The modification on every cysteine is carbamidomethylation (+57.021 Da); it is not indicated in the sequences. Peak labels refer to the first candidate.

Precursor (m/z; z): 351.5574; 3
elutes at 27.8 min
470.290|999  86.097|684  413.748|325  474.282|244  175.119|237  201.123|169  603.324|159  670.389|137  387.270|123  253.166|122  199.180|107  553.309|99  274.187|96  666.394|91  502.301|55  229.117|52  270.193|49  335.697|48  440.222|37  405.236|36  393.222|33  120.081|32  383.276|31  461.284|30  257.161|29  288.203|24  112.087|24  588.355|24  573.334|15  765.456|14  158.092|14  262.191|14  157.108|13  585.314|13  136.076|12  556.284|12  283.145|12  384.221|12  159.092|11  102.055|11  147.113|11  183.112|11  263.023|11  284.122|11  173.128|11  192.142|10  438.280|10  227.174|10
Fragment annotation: 175.12 is y1, 274.19 is y2, 387.27 is y3, 502.30 is y4, 573.33 is y5, 670.39 is y6, 335.70 is y6++, 413.75 is y7++, 470.29 is y8++, 227.17 is b2, 383.28 is b3, 192.14 is b3++, 666.39 is b6, 157.11 is y1-H2O, 158.09 is y1-NH3, 257.16 is y2-NH3, 405.24 is y7-NH3++, 461.28 is y8-H2O++, 199.18 is a2, 201.12 is internal DI-CO, 229.12 is internal DI, 270.19 is internal LR, 284.12 is internal PAD, 438.28 is internal LRPA, 440.22 is internal RPAD, 86.10 is immonium L/I, 112.09 is immonium R-NH3
Putative IDs:
#1 LLRPADIVR [secure]
PTMs: none; Theoretical neutral mass: 1051.6502 Da; Precursor error: +0.1 ppm; Matched intensity: 79%; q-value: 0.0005; Precursor neutral mass: 1051.650 Da; Residues the ladder does not order: none

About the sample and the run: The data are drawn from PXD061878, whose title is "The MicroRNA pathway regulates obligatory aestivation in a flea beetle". The sample under study is from Psylliodes chrysocephalus. Sample conditions: material: whole body, adult females (pool of 4). The proteins were cleaved with trypsin. The mass spectrometer used was Q Exactive, with HCD as the fragmentation method.